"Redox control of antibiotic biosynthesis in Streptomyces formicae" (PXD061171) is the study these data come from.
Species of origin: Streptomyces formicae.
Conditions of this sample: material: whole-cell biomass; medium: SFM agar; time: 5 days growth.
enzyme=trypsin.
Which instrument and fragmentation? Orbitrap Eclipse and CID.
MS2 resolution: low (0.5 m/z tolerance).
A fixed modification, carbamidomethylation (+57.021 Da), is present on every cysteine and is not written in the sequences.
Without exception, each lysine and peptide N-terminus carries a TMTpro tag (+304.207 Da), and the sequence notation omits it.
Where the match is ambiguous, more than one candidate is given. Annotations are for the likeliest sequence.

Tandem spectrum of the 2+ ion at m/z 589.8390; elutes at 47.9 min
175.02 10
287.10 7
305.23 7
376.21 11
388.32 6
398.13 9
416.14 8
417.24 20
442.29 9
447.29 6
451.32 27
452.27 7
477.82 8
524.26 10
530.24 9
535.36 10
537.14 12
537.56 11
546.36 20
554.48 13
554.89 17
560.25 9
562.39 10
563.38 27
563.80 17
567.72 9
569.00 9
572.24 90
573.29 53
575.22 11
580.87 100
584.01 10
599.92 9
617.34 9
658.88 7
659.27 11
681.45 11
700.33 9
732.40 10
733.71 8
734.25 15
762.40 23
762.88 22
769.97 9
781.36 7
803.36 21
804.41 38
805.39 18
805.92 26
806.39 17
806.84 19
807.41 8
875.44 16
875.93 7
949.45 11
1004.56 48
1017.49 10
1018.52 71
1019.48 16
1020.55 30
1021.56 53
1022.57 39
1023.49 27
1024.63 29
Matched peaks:
| m/z | ion |
|---|---|
| 175.02 | y1 |
| 287.10 | y2-NH3 |
| 376.21 | b1 |
| 417.24 | y3 |
| 447.29 | b2 |
| 546.36 | b3 or y4 |
| 580.87 | p-H2O^2 |
| 732.40 | y6 |
| 762.40 | b5 |
| 803.36 | y7 |
| 875.44 | b6 |
| 1004.56 | b7 |
Potential peptides:
1) AAVSEIER (almost certain, 99%)
Modifications: only the fixed ones; Error: +0.6 ppm; Precursor neutral mass: 1177.663 Da; Residues the ladder does not order: V3-E5